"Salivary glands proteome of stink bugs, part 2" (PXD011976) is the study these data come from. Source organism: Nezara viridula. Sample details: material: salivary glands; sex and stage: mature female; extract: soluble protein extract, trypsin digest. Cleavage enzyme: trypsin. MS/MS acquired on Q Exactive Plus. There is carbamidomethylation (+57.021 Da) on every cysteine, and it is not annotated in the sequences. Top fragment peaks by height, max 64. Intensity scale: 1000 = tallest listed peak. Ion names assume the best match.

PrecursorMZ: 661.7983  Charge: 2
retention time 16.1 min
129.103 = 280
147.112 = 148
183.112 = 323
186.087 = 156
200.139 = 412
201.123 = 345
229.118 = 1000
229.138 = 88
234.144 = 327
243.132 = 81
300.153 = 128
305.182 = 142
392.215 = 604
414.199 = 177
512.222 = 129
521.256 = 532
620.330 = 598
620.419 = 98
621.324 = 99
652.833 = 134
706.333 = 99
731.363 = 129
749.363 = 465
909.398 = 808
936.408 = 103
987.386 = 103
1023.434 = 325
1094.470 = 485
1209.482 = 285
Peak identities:
| m/z | ion |
|---|---|
| 129.10 | y1-H2O |
| 147.11 | y1 |
| 186.09 | internal AN |
| 201.12 | a2 |
| 229.12 | b2 |
| 234.14 | y2 |
| 300.15 | b3 |
| 305.18 | y3 |
| 392.22 | y4 |
| 414.20 | b4 |
| 512.22 | y9++ |
| 521.26 | y5 |
| 620.33 | y6 |
| 731.36 | y7-H2O |
| 749.36 | y7 |
| 909.40 | y8 |
| 1023.43 | y9 |
| 1094.47 | y10 |
| 1209.48 | y11 |
Peptide: LDANCEVESASK
Posterior probability: 99%
PTMs: only the fixed ones; Elemental formula: C52H87N15O23S; Mass error: +0.0 ppm; Bonds covered: 11 of 11; Protein match: acylaminoacyl-peptidase (NEZAVI_LOCUS8065, A0A9P0MMM0); Measured neutral mass: 1321.582 Da; Residues the ladder does not order: none